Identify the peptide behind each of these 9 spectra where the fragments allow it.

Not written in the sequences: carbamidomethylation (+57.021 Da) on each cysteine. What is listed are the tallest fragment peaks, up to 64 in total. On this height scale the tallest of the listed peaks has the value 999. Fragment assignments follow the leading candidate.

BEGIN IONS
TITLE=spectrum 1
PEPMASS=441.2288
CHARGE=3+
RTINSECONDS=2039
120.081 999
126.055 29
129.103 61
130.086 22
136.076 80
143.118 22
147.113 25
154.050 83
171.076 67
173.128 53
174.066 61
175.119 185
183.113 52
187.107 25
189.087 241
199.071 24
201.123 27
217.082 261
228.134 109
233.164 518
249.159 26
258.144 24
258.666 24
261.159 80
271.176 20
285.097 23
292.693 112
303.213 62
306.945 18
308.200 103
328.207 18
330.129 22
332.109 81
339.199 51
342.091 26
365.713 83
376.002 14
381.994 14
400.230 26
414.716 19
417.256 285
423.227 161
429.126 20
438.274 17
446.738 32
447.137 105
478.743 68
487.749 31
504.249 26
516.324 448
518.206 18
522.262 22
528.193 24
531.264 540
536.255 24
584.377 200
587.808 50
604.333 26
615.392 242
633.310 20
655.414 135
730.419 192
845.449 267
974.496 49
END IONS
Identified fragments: imm. F 120.081; internal LS-CO 173.128; y1 175.119; internal LS-H2O 183.113; internal SE-CO 189.087; internal SE-H2O 199.071; internal LS 201.123; internal SE 217.082; a2 233.164; y4^2 258.666; b2 261.159; y2 303.213; y5^2 308.200; internal DDV 330.129; internal SED 332.109; y6^2 365.713; y3-NH3 400.230; y7-NH3^2 414.716; y3 417.256; y7^2 423.227; internal SEDD 447.137; y8-H2O^2 478.743; y8^2 487.749; y4 516.324; y9-H2O^2 522.262; y9^2 531.264; y10^2 587.808; y5 615.392; y6 730.419; y7 845.449; y8 974.496
Ranked matches:
* FLSEDDVVNKR - high, 99%
Modifications: none; Theoretical neutral mass: 1320.6674 Da; Intensity explained: 78%; From protein: Ubiquitin-like modifier-activating enzyme 6 (UBA6, A0AVT1); Measured neutral mass: 1320.665 Da

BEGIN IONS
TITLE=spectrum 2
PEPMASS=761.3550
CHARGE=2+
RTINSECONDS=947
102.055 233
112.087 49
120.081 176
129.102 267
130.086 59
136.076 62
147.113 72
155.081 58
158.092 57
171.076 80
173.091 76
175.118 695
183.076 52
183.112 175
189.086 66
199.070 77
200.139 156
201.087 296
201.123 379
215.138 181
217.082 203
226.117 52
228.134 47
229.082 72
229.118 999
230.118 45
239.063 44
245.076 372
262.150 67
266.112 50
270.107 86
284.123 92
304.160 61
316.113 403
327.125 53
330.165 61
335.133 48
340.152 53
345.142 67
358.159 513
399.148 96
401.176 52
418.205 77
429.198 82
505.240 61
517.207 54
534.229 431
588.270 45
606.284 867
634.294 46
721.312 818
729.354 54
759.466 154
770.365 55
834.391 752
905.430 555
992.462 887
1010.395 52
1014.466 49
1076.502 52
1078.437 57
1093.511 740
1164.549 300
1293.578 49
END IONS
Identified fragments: imm. E 102.055; imm. R-NH3 112.087; internal AT-H2O 155.081; y1-NH3 158.092; internal TS-H2O 171.076; internal AT 173.091; y1 175.118; internal EA-H2O 183.076; internal TS 189.086; internal DT-H2O 199.070; internal EA 201.087; a2 201.123; internal DT 217.082; b2 229.118; internal DE 245.076; y2 304.160; internal DEA 316.113; a3 330.165; b3-H2O 340.152; b3 358.159; y3-NH3 401.176; y3 418.205; b4 429.198; y4 505.240; y5-H2O 588.270; y5 606.284; y6 721.312; y7 834.391; y8 905.430; y9 992.462; y10 1093.511; y11 1164.549; y12 1293.578
Ranked matches:
* LDEATSALDTSNER - high, 99%
Modifications: none; Theoretical neutral mass: 1520.6954 Da; Intensity explained: 77%; From protein: ATP-binding cassette sub-family B member 6 (ABCB6, Q9NP58); Measured neutral mass: 1520.695 Da

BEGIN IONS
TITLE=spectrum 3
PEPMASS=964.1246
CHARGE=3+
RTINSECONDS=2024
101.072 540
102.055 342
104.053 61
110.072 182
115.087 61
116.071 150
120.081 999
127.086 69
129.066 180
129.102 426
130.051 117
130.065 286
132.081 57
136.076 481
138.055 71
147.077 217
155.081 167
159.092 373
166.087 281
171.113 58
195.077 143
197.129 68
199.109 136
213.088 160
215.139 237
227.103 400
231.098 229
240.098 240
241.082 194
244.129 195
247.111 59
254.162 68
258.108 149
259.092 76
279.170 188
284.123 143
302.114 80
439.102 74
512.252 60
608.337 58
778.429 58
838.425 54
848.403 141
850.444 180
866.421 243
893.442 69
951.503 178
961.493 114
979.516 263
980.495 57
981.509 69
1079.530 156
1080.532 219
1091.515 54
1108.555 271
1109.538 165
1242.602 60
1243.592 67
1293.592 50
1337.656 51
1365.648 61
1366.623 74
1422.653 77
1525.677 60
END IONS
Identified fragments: imm. Q 101.072; a1 102.055; imm. F 120.081; internal GP-CO 127.086; imm. Y 136.076; internal GP 155.081; imm. W 159.092; y1 166.087; internal EP-CO 199.109; internal EP 227.103; a2 231.098; internal EQ-H2O 240.098; b2-H2O 241.082; internal PR 254.162; internal EQ 258.108; b2 259.092; y2 279.170; internal EGP 284.123; internal WD 302.114; b4 512.252; y6 778.429; a7 838.425; b7-H2O 848.403; b7 866.421; y7 893.442; a8 951.503; b8-H2O 961.493; b8 979.516; y8 1079.530; b9-NH3 1091.515; b9 1108.555; y9 1242.602; a11 1337.656; b11 1365.648; b12 1422.653; y12 1525.677
Ranked matches:
* EEPRAPWIEQEGPEYWDRNTQIF - high, 99%
Modifications: none; Theoretical neutral mass: 2889.3358 Da; Intensity explained: 66%; Measured neutral mass: 2889.352 Da

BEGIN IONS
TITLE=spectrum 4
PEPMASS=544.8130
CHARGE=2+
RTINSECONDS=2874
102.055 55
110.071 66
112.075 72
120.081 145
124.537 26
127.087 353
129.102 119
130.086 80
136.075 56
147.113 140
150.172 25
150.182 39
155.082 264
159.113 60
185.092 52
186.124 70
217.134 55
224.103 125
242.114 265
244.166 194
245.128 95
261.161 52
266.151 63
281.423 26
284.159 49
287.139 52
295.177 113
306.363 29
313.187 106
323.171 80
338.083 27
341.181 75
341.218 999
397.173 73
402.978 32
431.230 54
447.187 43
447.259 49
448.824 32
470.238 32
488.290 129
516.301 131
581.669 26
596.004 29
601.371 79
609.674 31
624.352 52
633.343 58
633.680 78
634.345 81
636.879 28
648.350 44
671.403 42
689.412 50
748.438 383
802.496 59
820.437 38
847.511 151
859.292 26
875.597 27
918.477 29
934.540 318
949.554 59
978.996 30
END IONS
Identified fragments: imm. F 120.081; a2 127.087; y1-H2O 129.102; y1-NH3 130.086; y1 147.113; b2 155.082; internal PS 185.092; internal FP-CO 217.134; b3-H2O 224.103; b3 242.114; y2 244.166; internal FP 245.128; internal FL 261.161; internal PSV-H2O 266.151; internal PSV 284.159; a4 313.187; b4-H2O 323.171; b4 341.181; y3 341.218; internal PSVF 431.230; internal SVFL 447.259; b5-H2O 470.238; y4 488.290; y9^2 516.301; y5 601.371; y6 748.438; y7 847.511; y8 934.540
Ranked matches:
* GPSVFLFPPK - high, 99%
Modifications: none; Theoretical neutral mass: 1087.6066 Da; Intensity explained: 73%; Measured neutral mass: 1087.611 Da

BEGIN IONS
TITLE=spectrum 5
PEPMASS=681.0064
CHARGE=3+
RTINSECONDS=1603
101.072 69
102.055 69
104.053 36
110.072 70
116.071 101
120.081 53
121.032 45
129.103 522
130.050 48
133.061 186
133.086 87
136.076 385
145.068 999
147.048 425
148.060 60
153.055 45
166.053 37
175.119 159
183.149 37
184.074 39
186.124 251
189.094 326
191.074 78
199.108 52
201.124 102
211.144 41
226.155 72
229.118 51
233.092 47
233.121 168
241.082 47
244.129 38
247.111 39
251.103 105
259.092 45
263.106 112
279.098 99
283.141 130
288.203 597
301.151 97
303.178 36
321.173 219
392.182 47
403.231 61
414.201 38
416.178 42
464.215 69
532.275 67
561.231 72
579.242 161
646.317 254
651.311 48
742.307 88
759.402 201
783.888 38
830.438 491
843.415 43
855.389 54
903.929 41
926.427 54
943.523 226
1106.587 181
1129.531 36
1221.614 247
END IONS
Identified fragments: imm. Q 101.072; imm. E 102.055; imm. Y 136.076; y1 175.119; y2 288.203; internal DGK 301.151; internal DYI 392.182; y3 403.231; internal DGKD 416.178; internal YDGK 464.215; y4 532.275; y5 646.317; y6 759.402; y7 830.438; y8 943.523; y9 1106.587; y10 1221.614
Ranked matches:
* (+43.01)-QLAYDGKDYIALNEDLR with an M+1 precursor - fairly high, 85%
Modifications: carbamylation on the N-terminus; Theoretical neutral mass: 2038.9960 Da; Intensity explained: 37%; Measured neutral mass: 2039.997 Da (M+1 peak)

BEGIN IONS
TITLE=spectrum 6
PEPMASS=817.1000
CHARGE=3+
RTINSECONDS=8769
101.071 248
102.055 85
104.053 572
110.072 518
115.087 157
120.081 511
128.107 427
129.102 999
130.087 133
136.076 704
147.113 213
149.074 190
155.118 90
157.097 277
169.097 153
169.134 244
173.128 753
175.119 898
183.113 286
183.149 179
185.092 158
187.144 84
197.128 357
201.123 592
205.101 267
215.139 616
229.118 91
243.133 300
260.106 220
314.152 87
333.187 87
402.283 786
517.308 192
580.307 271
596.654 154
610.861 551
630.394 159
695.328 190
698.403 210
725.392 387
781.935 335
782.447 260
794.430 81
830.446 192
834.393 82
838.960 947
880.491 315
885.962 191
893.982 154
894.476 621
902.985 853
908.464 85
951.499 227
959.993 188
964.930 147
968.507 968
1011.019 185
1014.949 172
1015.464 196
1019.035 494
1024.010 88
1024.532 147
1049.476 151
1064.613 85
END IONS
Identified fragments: imm. Q 101.071; imm. E 102.055; imm. M 104.053; imm. Y 136.076; y1 175.119; internal LT-CO 187.144; internal LT-H2O 197.128; internal LD-CO 201.123; internal LT 215.139; internal LD 229.118; internal MQ 260.106; y3 402.283; y4 517.308; y10^2 610.861; y5 630.394; y12^2 725.392; y13^2 781.935; y14-NH3^2 830.446; y14^2 838.960; y7 880.491; y15-H2O^2 893.982; y15-NH3^2 894.476; y15^2 902.985; y16-NH3^2 959.993; y16^2 968.507; y17^2 1019.035; y9 1064.613
Ranked matches:
* (+42.01)-EKLTMQNLNDRLASYLDKVR - low, 50%
* (+42.01)-EKITMQNLNDRLASYLDKVR - low, 50%
Measured neutral mass: 2448.278 Da

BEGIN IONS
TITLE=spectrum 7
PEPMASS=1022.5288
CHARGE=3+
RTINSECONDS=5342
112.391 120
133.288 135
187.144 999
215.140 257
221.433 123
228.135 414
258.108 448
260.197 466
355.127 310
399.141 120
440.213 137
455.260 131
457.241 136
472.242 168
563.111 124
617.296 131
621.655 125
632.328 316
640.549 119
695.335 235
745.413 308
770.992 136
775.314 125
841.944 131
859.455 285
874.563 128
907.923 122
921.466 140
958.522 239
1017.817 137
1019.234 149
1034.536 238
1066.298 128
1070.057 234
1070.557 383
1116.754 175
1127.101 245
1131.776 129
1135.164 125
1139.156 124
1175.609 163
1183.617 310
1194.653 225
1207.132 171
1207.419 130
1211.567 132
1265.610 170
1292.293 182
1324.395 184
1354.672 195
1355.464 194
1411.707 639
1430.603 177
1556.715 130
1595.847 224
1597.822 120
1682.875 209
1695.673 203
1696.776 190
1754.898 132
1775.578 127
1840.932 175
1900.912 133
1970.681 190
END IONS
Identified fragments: a2 187.144; b2 215.140; internal NL 228.135; internal QE 258.108; y2 260.197; internal NLNL 455.260; b4 472.242; y6 632.328; y7 745.413; y8 859.455; y9 958.522; y20^2 1034.536; y21^2 1070.057; y21^2 M+1 1070.557; y23^2 1183.617; y11 1194.653; y12 1354.672; y13 1411.707; y16 1682.875; y18 1840.932
Ranked matches:
* TIQENLNLALNSASAIGCHVVNIGAEDLK with an M+1 precursor - fairly high, 85%
Modifications: only the fixed ones; Theoretical neutral mass: 3063.5659 Da; Intensity explained: 50%; From protein: Plastin-2 (LCP1, P13796); Measured neutral mass: 3064.565 Da (M+1 peak)

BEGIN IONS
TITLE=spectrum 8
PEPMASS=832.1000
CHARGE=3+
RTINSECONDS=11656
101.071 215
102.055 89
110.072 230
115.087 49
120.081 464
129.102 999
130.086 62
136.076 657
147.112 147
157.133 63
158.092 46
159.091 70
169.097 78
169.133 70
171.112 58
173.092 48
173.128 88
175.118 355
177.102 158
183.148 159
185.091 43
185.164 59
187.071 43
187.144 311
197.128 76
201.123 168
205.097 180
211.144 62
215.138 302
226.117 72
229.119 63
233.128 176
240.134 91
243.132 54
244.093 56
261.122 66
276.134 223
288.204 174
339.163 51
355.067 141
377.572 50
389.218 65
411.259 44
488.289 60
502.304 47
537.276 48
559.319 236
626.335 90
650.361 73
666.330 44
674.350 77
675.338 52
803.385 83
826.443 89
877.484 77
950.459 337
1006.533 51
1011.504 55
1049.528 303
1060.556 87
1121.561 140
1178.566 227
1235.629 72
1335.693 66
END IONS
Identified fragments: imm. Q 101.071; imm. E 102.055; imm. F 120.081; imm. Y 136.076; y1-NH3 158.092; y1 175.118; a2 183.148; b2 211.144; y2 288.204; internal PYK 389.218; y4 488.289; b4 502.304; y5 559.319; y6 674.350; y7 803.385; y8 950.459; y9 1049.528; y18^2 1060.556; y10 1178.566
Ranked matches:
* LPYKVTQDELKEVFEDAAEIR with an M+1 precursor - fairly high, 90%
Modifications: none; Theoretical neutral mass: 2492.2799 Da; Intensity explained: 42%; From protein: Nucleolin (NCL, P19338); Measured neutral mass: 2493.278 Da (M+1 peak)

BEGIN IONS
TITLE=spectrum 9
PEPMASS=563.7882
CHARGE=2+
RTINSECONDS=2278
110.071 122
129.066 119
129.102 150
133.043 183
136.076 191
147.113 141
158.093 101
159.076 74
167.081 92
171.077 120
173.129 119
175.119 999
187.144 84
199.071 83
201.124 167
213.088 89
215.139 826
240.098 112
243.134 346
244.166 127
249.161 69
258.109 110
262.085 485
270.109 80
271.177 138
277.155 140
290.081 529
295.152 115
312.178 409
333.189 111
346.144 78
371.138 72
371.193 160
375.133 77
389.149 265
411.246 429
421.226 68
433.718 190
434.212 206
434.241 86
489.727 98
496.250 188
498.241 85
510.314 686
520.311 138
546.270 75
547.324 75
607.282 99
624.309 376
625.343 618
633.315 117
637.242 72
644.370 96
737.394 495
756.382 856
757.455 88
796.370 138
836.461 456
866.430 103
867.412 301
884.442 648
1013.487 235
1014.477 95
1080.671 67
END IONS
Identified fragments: imm. H 110.071; y1-NH3 158.093; y1 175.119; a2 215.139; internal EQ-H2O 240.098; b2 243.134; internal EQ 258.109; y2-NH3 295.152; y2 312.178; internal MDV 346.144; internal EQM-H2O 371.138; b3 371.193; internal QMD 375.133; internal EQM 389.149; y3 411.246; y7-H2O^2 433.718; y7-NH3^2 434.212; y8-H2O^2 498.241; y4 510.314; y5 625.343; y6 756.382; y7-H2O 866.430; y7-NH3 867.412; y7 884.442; y8 1013.487
Ranked matches:
* LEQMDVVHR - high, 99%
Modifications: none; Theoretical neutral mass: 1125.5601 Da; Intensity explained: 57%; From protein: Dipeptidase 1 (DPEP1, P16444); Measured neutral mass: 1125.562 Da

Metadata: Biological source: Homo sapiens. Fragment ions were generated by HCD.